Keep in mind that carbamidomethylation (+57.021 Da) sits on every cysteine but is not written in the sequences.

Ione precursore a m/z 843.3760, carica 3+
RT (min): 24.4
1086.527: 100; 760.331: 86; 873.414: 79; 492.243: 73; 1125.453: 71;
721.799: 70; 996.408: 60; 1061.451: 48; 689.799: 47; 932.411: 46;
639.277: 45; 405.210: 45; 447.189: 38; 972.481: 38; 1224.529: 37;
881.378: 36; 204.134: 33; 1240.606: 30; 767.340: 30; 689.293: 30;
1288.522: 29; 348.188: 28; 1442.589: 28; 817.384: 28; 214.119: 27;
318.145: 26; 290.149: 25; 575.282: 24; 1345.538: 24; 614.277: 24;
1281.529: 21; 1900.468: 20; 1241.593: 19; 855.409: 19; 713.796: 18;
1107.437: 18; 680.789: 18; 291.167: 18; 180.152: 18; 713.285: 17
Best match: MKEDGQAIVNPGYEN[Deamidated]NQM[Oxidation]SGGSGK
Confidence: 95%
Protein match: YD repeat protein (Fjoh_0606, A5FMC0)
Protein positions: 3588-3611
Taxon: Flavobacterium johnsoniae
Observed mass: 2527.106 Da
Annotation: 1086.53 = b10, 760.33 = b7, 873.41 = b8, 492.24 = y6, 1125.45 = y11, 721.80 = y14^2+, 996.41 = y10, 1061.45 = y11-CH4SO, 689.80 = y14-CH4SO^2+, 932.41 = y10-CH4SO, 639.28 = y7, 405.21 = y5, 447.19 = internal-PGYE, 972.48 = b9, 881.38 = y9, 204.13 = y2, 1240.61 = b12, 767.34 = y8, 689.29 = b6, 1288.52 = y12, 348.19 = y4, 1442.59 = y14, 817.38 = y9-CH4SO, 214.12 = internal-VN, 318.15 = internal-PGY, 575.28 = y7-CH4SO, 1345.54 = y13, 1281.53 = y13-CH4SO, 855.41 = b8-H2O, 1107.44 = y11-H2O, 291.17 = y3, 713.29 = y14-NH3^2+

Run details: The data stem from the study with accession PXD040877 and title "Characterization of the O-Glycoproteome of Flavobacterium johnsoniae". Organism of origin: Flavobacterium johnsoniae UW101. Recorded for this sample: strain: UW101; extract: SDS-PAGE gel bands, trypsin digest. Protease: trypsin. What were the spectra measured on? Orbitrap Fusion Lumos.